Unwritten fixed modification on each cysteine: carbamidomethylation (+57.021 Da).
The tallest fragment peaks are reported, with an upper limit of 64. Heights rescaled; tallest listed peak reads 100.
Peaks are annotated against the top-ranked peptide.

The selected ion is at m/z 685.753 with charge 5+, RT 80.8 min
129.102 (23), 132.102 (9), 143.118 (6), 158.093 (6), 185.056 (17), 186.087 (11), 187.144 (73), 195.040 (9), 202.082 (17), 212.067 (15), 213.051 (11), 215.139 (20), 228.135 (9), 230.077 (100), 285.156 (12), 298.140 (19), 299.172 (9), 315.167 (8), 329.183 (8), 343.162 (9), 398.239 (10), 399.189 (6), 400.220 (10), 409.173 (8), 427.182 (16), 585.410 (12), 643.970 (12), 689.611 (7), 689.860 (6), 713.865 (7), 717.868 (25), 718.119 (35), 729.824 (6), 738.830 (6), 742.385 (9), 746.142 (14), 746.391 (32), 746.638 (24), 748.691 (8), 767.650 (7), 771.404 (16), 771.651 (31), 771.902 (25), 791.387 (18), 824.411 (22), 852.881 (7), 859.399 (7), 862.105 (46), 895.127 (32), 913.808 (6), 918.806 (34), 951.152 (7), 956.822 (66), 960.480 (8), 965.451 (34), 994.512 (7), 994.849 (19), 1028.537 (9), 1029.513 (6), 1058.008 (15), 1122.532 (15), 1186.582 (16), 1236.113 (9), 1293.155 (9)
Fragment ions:
b2: 230.077
int IT-CO: 187.144
y24^3: 956.822
y21^3: 862.105
y23^3: 918.806
y15^2: 965.451
y22^3: 895.127
y20^3: 824.411
int IT: 215.139
y25^3 M+1: 994.849
y19^3: 791.387
a2: 202.082
b4-NH3: 427.182
y19^2: 1186.582
y18^2: 1122.532
b2-H2O: 212.067
y17^2: 1058.008
int NAV: 285.156
y15^3: 643.970
b2-NH3: 213.051
int NA: 186.087
int INAV: 398.239
int TINA: 400.220
int INA: 299.172
b3: 343.162
int NI: 228.135
y20^2: 1236.113
int NIT: 329.183
y18^3: 748.691
a3: 315.167
y25^3: 994.512
y13^2: 852.881
int NA-CO: 158.093
Ranking:
1) DNITINAVLVKEGKPKCVYRCMSNLQSRM	0.99
Mods: only the fixed ones; Formula: C144H246N44O44S4; Calculated monoisotopic mass: 3423.7247 Da; Intensity explained: 63%; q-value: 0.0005; Neutral mass: 3423.729 Da; Order taken from the database: D1-N2, G13-K14, P15-K16, C17-M29

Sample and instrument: Proteolysis was carried out with Asp-N. MS/MS on Orbitrap Exploris 480, fragmentation by HCD.